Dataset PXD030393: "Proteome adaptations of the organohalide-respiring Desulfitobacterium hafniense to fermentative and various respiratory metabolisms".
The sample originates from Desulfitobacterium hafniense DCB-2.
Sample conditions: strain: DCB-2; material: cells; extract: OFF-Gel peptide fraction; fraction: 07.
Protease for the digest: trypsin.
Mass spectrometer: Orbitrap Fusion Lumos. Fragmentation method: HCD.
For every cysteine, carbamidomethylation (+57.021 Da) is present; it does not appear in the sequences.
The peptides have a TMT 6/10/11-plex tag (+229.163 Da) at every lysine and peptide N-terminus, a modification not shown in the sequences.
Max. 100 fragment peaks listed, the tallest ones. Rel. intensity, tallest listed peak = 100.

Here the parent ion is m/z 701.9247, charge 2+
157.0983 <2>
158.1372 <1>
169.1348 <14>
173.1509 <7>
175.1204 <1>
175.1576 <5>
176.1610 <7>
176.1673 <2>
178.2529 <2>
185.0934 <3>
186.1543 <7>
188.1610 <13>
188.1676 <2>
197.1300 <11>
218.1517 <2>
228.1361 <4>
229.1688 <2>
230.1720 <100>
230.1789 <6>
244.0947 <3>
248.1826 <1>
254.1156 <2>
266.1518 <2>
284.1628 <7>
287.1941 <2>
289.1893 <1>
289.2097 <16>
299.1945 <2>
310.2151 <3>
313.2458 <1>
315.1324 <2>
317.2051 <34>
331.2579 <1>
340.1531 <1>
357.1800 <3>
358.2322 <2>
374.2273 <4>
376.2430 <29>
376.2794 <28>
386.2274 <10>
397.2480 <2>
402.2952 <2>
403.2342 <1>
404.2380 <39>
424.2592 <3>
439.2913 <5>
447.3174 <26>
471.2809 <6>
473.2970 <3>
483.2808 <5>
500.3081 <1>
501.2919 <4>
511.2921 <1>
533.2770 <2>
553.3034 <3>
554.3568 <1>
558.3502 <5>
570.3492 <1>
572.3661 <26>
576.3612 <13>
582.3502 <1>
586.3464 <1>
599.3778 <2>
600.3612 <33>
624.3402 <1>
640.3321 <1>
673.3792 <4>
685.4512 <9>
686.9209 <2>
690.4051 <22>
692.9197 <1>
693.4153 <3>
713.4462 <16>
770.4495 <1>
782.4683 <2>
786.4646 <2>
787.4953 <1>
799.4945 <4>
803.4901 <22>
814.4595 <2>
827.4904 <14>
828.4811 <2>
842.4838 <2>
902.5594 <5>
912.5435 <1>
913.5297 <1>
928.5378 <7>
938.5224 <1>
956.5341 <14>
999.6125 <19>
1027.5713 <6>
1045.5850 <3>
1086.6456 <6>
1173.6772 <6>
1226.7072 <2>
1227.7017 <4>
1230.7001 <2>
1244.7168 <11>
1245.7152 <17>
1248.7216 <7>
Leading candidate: SSPVLNEAK, probability 0.99
Mods: only the fixed ones | Molecular formula: C56[13C]8H109N13[15N]2O19 | Calculated mass: 1401.8233 Da | Mass error: +8.2 ppm | Intensity explained: 78% | Backbone bonds with an ion: 8 of 8 | Taxon: Desulfitobacterium hafniense | Observed mass: 1401.835 Da | Order taken from the database: none
Fragment matches: 157.10 -> int(SP-28); 169.13 -> int(PV-28); 185.09 -> int(SP); 197.13 -> int(PV); 228.14 -> int(LN); 230.17 -> cleaved tag; 244.09 -> int(NE); 266.15 -> int(SPV-18); 284.16 -> int(SPV); 289.21 -> a1; 310.22 -> int(PVL); 315.13 -> int(NEA); 317.21 -> b1; 357.18 -> int(LNE); 376.24 -> a2; 376.28 -> y1; 386.23 -> b2-18; 397.25 -> int(SPVL); 404.24 -> b2; 424.26 -> int(PVLN); 447.32 -> y2; 473.30 -> a3; 483.28 -> b3-18; 500.31 -> y7^2+; 501.29 -> b3; 553.30 -> int(PVLNE); 558.35 -> y3-18; 572.37 -> a4; 576.36 -> y3; 582.35 -> b4-18; 600.36 -> b4; 624.34 -> int(PVLNEA); 673.38 -> y4-17; 685.45 -> a5; 690.41 -> y4; 692.92 -> precursor-18^2+; 693.42 -> precursor-17^2+; 713.45 -> b5; 786.46 -> y5-17; 799.49 -> a6; 803.49 -> y5; 827.49 -> b6; 902.56 -> y6; 928.54 -> a7; 938.52 -> b7-18; 956.53 -> b7; 999.61 -> y7; 1027.57 -> b8; 1086.65 -> y8